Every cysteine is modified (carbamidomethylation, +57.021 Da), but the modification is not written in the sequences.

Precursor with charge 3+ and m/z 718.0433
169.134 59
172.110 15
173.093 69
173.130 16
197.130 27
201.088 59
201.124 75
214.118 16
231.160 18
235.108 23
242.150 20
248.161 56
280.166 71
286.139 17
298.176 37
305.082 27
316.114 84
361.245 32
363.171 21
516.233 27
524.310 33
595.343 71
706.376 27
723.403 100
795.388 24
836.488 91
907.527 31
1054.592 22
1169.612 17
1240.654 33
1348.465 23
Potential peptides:
1) AEDLSPVTVADFAIQAYLTK	99%
Modified residues: none
Error: -0.9 ppm
Intensity explained: 85%
Bond coverage: 13 of 19
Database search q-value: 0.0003
Protein's organism: Sordaria macrospora
Precursor neutral mass: 2151.108 Da
Peak labels: 169.134: int(PV-CO), 173.093: a2, 173.130: int(LS-CO), 197.130: int(PV), 201.088: b2, 201.124: int(LS), 235.108: int(AY), 242.150: int(IQ), 248.161: y2, 286.139: int(VAD), 298.176: y5++, 316.114: b3, 361.245: y3, 516.233: b5, 524.310: y4, 595.343: y5, 706.376: y6-NH3, 723.403: y6, 795.388: b8-H2O, 836.488: y7, 907.527: y8, 1054.592: y9, 1169.612: y10, 1240.654: y11

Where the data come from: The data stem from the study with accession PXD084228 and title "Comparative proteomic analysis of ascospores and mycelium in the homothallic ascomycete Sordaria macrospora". organism=Sordaria macrospora. The sample: genotype: wild type; medium: SWG medium. Cleavage enzyme: trypsin. Precursors were fragmented using HCD; instrument: Q Exactive HF.